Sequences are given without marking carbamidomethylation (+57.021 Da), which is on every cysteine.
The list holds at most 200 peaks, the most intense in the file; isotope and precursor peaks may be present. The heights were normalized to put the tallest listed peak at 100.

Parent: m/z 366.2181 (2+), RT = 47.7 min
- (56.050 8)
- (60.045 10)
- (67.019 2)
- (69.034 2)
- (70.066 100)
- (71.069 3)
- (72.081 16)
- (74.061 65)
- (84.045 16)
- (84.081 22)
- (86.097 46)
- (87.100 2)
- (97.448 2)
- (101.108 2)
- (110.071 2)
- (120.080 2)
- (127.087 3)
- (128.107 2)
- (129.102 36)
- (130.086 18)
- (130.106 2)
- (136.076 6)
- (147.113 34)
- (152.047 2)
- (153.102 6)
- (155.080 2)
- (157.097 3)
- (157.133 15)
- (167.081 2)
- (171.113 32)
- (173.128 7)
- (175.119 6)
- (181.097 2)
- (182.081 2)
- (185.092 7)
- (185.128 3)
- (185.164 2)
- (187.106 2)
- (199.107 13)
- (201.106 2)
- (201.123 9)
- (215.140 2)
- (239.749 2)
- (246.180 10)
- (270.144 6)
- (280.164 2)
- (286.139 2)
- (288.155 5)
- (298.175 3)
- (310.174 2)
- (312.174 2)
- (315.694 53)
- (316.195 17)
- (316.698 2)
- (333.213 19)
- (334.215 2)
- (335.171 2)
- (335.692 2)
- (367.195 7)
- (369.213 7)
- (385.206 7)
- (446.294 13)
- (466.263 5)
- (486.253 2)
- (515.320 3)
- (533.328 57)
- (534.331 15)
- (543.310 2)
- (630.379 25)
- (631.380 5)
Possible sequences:
- TPSLSVK | very strong, 99%
Molecular formula: C32H58N8O11
Calculated mass: 730.4225 Da
Order not fixed by the main ion series: none
Annotation:
70.07 → immonium P
74.06 → a1
533.33 → y5
315.69 → y6++
86.10 → immonium L/I
129.10 → y1-H2O
147.11 → y1
171.11 → a2
630.38 → y6
84.08 → immonium K-NH3
333.21 → y3
130.09 → y1-NH3
316.20 → y6++ M+1
72.08 → immonium V
534.33 → y5 M+1
446.29 → y4
199.11 → b2
246.18 → y2
60.05 → immonium S
201.12 → internal-SL
185.09 → internal-PS
173.13 → internal-SL-CO
385.21 → internal-PSLS
270.14 → internal-SLS-H2O
631.38 → y6 M+1
288.16 → internal-SLS
157.10 → internal-PS-CO
71.07 → immonium P M+1
298.18 → internal-PSL
515.32 → y5-H2O
87.10 → immonium L/I M+1
280.16 → internal-PSL-H2O
286.14 → b3
181.10 → b2-H2O
486.25 → b5
215.14 → y4-NH3++
316.70 → y6++ M+2
187.11 → internal-SV
130.11 → y1-H2O M+1
167.08 → internal-PS-H2O
334.22 → y3 M+1
101.11 → immonium K

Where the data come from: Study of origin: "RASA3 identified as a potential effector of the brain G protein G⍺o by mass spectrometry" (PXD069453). Organism of origin: Mus musculus. Sample conditions: material: whole brain lysate immunoprecipitate; treatment: anti-Gαo IP, GDP; dose: 100 µM nucleotide; extract: gel plug in-gel tryptic digest. Proteolysis: trypsin. MS used: Q Exactive Plus.